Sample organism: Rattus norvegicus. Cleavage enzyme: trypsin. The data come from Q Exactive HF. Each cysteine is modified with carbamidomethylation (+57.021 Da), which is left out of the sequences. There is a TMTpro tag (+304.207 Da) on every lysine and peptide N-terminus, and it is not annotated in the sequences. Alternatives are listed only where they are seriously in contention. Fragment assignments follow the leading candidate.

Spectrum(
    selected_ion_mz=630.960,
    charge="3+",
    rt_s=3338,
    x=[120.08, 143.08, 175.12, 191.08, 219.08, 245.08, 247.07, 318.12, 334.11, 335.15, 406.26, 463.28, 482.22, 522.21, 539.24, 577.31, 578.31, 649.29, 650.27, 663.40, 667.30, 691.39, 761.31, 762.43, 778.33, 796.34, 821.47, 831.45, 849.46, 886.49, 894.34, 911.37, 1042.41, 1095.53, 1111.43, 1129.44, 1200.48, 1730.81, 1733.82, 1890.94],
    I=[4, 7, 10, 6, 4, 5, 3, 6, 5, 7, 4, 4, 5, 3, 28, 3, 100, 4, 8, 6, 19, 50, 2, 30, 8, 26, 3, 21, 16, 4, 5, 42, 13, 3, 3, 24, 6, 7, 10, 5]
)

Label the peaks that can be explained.
175.12	y1 +R
335.15	y2 +C
482.22	y3 +F
539.24	y4 +G
667.30	y5 +Q
796.34	y6 +E
911.37	y7 +D
1042.41	y8 +M
1129.44	y9 +S
1200.48	y10 +A
406.26	b1 +T
463.28	b2 +G
578.31	b3 +D
691.39	b4 +I
762.43	b5 +A
849.46	b6 +S
1095.53	b8 +MD
318.12	y2-NH3
522.21	y4-NH3
650.27	y5-NH3
778.33	y6-H2O
894.34	y7-NH3
1111.43	y9-H2O
831.45	b6-H2O
663.40	a4
821.47	a6
191.08	int(SM-CO)
219.08	int(SM)
245.08	int(DE)
247.07	int(MD)
334.11	int(SMD)
120.08	Imm-F

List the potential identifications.
  TGDIASMDEQGFCR: 99%

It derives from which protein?
Medium-chain acyl-CoA ligase ACSF2, mitochondrial (Acsf2, Q499N5), residues 491 to 504 (shared; other genes: 1).